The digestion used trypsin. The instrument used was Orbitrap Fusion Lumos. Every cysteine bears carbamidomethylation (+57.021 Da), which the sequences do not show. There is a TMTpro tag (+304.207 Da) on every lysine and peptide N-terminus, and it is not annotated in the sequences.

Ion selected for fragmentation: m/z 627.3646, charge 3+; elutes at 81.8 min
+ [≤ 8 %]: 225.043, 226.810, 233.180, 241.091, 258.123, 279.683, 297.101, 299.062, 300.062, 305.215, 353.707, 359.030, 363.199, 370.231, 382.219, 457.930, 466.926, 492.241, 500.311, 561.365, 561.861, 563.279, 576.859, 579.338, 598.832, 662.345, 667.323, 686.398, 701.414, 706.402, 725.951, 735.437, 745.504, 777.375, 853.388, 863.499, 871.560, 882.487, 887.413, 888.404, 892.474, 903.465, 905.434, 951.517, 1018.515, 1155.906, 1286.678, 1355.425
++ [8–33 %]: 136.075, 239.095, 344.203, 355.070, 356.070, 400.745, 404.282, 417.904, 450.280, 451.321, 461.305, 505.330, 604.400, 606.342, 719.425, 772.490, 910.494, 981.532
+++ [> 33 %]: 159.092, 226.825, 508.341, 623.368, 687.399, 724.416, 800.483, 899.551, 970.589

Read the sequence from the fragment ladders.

The precursor's neutral mass is 1879.072 Da, given m/z 627.3646 and charge 3+.

Reading from the C-terminal end, the y series starts at water plus a proton (19.018):
y1 451.321: +432.303 = K(+304.21)
y2 508.341: +57.020 = G
y3 623.368: +115.027 = D
y4 724.416: +101.048 = T
y5 910.494: +186.078 = W
y6 981.532: +71.038 = A
Gap between the last y ion and the whole peptide (MH+): 898.55 = an unread stretch

Reading from the N-terminal end, the b series starts at a proton (1.007):
b1 404.282: +403.275 = V with the terminal +304.21
b2 461.305: +57.023 = G
b4 687.399: +226.094 = a gap consistent with E + P
b5 800.483: +113.084 = L/I
b6 899.551: +99.068 = V
b7 970.589: +71.038 = A

Sequence with mass gaps: VG<226.094>LVAWTDGK. Mass does not tell L from I, so L stands for either.

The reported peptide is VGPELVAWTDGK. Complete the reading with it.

226.094 = PE (calculated 226.095)
The whole peptide comes to 1879.070 Da, against 1879.072 measured.

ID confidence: high, 99%
What each peak is:
- Imm-W, 159.092
- int(AW), 258.123
- cleaved tag, 305.215
- y(4)-H2O^2+, 353.707
- b(1), 404.282
- y(1), 451.321
- b(2), 461.305
- y(2), 508.341
- y(3)-NH3, 606.342
- y(3), 623.368
- b(4), 687.399
- y(4)-H2O, 706.402
- y(4), 724.416
- a(5), 772.490
- b(5), 800.483
- a(6), 871.560
- b(6), 899.551
- y(5), 910.494
- b(7), 970.589
- y(6), 981.532